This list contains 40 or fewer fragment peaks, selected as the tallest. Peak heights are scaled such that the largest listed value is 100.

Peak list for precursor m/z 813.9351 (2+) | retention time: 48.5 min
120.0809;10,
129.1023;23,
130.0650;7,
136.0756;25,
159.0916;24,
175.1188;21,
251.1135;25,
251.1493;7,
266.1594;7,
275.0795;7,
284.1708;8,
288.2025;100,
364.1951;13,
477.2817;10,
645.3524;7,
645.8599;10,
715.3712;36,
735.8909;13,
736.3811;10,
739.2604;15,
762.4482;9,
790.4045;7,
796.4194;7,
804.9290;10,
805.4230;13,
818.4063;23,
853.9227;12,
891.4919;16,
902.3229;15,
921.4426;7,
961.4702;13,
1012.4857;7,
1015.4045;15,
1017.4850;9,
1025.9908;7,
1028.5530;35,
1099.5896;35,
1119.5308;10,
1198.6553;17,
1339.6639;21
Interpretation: GVNGTVAHEFIVDLR (almost certain, 99%)
Precursor error: +1.9 ppm
Intensity explained: 51%
Bonds covered: 9 of 14
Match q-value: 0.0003
Measured neutral mass: 1625.856 Da
Ion assignments: y1 = 175.12, y2 = 288.20, y6 = 762.45, y7 = 891.49, y8 = 1028.55, y9 = 1099.59, y10 = 1198.66, y13²⁺ = 735.89, b8 = 736.38, b10 = 1012.49, b13 = 1339.66, a2 = 129.10, p-H2O²⁺ = 804.93, p-NH3²⁺ = 805.42, imm(F) = 120.08

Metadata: The enzyme used for digestion was trypsin. Analysis was carried out on Q Exactive HF.